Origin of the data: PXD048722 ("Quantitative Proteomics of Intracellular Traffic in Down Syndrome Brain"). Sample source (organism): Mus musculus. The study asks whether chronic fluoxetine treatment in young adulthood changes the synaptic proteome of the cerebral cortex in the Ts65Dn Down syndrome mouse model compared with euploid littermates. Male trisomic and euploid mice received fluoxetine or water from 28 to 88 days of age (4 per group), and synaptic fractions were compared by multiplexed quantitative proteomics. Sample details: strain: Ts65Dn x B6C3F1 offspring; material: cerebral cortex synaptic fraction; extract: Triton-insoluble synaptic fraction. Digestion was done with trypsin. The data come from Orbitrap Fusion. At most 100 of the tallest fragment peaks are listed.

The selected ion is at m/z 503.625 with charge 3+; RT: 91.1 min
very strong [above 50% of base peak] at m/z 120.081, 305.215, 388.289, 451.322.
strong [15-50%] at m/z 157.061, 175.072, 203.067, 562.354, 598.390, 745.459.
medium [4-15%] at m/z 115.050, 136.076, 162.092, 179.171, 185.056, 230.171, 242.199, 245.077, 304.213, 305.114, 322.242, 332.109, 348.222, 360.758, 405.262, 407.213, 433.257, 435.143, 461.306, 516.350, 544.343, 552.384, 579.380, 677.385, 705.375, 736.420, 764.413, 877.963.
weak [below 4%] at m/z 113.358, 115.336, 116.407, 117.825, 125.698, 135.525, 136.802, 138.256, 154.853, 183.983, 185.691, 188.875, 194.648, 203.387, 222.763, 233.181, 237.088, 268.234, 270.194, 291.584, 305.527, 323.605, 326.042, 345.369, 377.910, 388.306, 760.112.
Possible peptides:
- SDEK[TMTpro]FFK[TMTpro] (prob. 95%)
Mods: a TMTpro tag on K4 and a TMTpro tag on K7 | Share of listed intensity explained: 58% | From protein: Inactive dipeptidyl peptidase 10 (Dpp10, Q6NXK7) | Residues: 664-670 | Precursor neutral mass: 1507.853 Da | Stretches of unproven order: S1-D2
Annotated peaks: 120.081 is F immonium; 305.215 is intact tag; 451.322 is y(1); 203.067 is b(2); 598.390 is y(2); 562.354 is int(EK[TMTpro]); 175.072 is a(2); 745.459 is y(3); 764.413 is b(4); 245.077 is int(DE); 736.420 is a(4); 544.343 is int(EK[TMTpro]-H2O); 332.109 is b(3); 677.385 is int(DEK[TMTpro]); 185.056 is b(2)-H2O